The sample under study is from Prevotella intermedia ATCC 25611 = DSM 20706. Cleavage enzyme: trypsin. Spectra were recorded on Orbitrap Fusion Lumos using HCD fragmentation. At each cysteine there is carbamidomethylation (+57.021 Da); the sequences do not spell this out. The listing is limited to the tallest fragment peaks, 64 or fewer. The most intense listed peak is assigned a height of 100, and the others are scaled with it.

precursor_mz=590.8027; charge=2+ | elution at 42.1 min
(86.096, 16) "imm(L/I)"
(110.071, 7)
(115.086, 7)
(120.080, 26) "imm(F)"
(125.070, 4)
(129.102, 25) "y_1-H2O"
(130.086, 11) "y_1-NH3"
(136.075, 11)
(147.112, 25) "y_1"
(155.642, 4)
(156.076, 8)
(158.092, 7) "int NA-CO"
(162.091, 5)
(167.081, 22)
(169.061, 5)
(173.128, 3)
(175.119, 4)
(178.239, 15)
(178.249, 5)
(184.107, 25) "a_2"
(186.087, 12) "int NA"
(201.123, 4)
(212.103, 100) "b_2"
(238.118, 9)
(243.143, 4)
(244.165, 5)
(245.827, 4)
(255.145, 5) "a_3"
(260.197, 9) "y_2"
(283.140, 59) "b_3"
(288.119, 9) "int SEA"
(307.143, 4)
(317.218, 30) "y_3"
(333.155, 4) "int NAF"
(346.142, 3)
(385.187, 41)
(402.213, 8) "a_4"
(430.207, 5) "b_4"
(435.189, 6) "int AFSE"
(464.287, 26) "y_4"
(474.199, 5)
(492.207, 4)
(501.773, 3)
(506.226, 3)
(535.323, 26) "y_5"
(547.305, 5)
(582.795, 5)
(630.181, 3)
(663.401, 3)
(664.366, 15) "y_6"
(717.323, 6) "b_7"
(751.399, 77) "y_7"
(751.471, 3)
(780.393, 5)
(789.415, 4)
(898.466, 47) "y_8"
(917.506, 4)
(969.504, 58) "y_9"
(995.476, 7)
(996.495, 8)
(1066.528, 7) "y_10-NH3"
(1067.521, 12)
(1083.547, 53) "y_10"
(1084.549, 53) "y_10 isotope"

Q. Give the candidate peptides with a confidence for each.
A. PNAFSEAFGIK
Conf.: confident, 99%
Runners-up: none found

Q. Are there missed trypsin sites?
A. No, none.

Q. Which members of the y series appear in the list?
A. y1, y2, y3, y4, y5, y6, y7, y8, y9 and y10.